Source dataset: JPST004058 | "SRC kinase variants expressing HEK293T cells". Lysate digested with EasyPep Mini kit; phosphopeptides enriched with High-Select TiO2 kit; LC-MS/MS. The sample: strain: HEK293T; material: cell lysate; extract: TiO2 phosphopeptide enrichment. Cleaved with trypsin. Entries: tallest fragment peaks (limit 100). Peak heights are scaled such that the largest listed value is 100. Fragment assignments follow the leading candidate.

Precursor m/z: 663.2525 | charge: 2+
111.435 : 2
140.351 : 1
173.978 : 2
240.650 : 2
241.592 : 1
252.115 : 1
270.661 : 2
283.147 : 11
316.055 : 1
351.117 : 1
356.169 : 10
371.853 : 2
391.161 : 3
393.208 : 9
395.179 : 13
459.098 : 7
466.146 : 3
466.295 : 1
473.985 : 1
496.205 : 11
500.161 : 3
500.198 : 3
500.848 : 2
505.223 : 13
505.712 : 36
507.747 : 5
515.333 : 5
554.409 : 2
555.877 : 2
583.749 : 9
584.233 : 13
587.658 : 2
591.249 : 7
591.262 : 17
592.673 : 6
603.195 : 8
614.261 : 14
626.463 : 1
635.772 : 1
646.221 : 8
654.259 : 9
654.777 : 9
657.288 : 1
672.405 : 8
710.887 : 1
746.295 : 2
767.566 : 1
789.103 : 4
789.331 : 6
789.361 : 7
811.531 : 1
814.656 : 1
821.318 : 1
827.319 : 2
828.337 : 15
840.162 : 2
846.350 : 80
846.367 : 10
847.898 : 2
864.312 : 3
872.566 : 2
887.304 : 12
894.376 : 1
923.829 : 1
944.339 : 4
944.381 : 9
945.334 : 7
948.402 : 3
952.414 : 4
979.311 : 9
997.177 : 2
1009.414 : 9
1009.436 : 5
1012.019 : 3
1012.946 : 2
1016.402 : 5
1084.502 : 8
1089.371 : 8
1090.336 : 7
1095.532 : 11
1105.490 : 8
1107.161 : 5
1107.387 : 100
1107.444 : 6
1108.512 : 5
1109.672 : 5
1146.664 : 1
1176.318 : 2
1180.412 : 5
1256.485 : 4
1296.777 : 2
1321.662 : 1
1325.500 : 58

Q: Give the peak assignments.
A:
- 591.262: y5
- 887.304: y7 +S(+79.97)E
- 1107.387: y9 +YG
- 979.311: b8
- 789.331: y7-H3PO4
- 846.350: y8-H3PO4
- 1009.414: y9-H3PO4
- 1089.371: y9-H2O
- 1090.336: b9-H2O
- 614.261: precursor-H3PO4(2+)
- 1325.500: precursor

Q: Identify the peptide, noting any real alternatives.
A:
#1 AFYGS(+79.97)EEDEAK (prob. 0.99)

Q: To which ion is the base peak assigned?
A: m/z 1107.387: y9, the last 9 residues (YGSEEDEAK), charge 1+.

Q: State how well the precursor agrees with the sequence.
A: A theoretical m/z of 663.2503 puts the error at +3.3 ppm.

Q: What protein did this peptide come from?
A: AP-3 complex subunit beta-2 (AP3B2, Q13367), residues 268 to 278.

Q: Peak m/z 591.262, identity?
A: The peak at m/z 591.262 is the ion y5, which here means the last 5 residues (EDEAK), charge 1+.